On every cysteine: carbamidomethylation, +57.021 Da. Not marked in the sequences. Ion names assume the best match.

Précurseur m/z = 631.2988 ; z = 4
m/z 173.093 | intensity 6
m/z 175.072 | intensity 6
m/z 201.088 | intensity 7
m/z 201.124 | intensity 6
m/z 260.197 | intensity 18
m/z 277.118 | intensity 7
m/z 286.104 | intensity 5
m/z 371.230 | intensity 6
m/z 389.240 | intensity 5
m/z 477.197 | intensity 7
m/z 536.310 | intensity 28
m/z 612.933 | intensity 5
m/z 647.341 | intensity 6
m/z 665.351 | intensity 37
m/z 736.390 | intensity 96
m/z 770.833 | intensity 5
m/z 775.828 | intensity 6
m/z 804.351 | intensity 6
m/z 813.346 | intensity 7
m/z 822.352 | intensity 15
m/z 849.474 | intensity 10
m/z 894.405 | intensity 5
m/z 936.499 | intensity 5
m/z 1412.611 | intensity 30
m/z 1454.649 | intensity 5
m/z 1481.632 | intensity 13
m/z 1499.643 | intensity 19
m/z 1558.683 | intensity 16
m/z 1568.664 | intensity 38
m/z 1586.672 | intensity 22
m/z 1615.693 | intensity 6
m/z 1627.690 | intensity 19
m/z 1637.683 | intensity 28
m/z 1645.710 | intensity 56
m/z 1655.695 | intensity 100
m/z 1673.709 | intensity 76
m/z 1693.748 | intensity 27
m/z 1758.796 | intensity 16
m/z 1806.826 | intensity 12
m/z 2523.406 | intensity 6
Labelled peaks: y2 +LK at 260.197, y3 +E at 389.240, y4 +F at 536.310, y5 +E at 665.351, y6 +A at 736.390, y7 +I at 849.474, y8 +S at 936.499, y15 at 1693.748, y16 +I at 1806.826, b2 +SS at 175.072, b13 at 1412.611, b14 +S at 1499.643, b15 +S at 1586.672, b16 +S at 1673.709, y3-H2O at 371.230, y5-H2O at 647.341, b3-H2O at 286.104, b14-H2O at 1481.632, b15-H2O at 1568.664, b16-H2O at 1655.695, a15 at 1558.683, a16 at 1645.710, int. EA-CO at 173.093, int. EA at 201.088, int. IS at 201.124, int. EF at 277.118, int. AEFE at 477.197
Assignment: SSEVEALISEITDSSSIAEFELK plus a calcium ion in place of two protons (+37.947 Da), site not determined
How sure: 90%
Measured neutral mass: 2521.166 Da

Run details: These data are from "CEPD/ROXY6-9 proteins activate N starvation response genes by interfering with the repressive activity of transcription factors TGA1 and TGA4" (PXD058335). The biological source of the sample is Arabidopsis thaliana. Recorded for this sample: strain: Col-0; material: root; treatment: biotin 150 µM, 1 h; extract: streptavidin pull-down of biotinylated proteins. The protease used was trypsin. Instrument = Q Exactive HF. Peaks come from MaxQuant's processed lists, in which most multiply charged fragments are given as 1+.